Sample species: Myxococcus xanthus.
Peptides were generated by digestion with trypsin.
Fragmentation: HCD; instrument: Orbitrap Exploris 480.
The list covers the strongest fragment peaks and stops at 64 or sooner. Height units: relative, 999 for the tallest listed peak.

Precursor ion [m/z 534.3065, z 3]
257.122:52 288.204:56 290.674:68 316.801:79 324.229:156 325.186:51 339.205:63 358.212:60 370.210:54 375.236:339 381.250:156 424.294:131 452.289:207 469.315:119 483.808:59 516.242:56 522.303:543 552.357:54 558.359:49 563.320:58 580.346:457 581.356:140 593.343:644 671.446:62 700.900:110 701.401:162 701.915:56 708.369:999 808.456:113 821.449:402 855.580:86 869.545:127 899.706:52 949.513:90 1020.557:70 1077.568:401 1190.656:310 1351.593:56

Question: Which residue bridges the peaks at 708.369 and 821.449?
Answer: Difference 113.080, in line with leucine or isoleucine (L/I) (residue mass 113.084).

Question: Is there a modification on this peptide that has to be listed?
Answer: Modifications to report: none.

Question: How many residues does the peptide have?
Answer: The peptide has 15 residues.

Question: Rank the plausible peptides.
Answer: TVPLLGAQLDAFSLR - 0.99

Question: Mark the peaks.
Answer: 708.369 y6, 593.343 y5, 522.303 y4, 580.346 internal PLLGAQ, 821.449 y7, 1077.568 y10, 375.236 y3, 1190.656 y11, 452.289 internal PLLGA, 701.401 y13++ iso1, 381.250 internal PLLG, 324.229 internal PLL, 700.900 y13++, 949.513 y8, 1020.557 y9, 358.212 y3-NH3, 288.204 y2, 370.210 internal LGAQ

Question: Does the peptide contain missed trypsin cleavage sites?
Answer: It has none.

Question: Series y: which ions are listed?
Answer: y2, y3, y4, y5, y6, y7, y8, y9, y10, y11 and y13.

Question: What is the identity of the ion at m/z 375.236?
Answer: The peak at m/z 375.236 comes from y3, that is, the last 3 residues (SLR), charge 1+.

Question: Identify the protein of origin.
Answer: Uncharacterized protein (MXAN_7134, Q1CWH6), residues 217 to 231.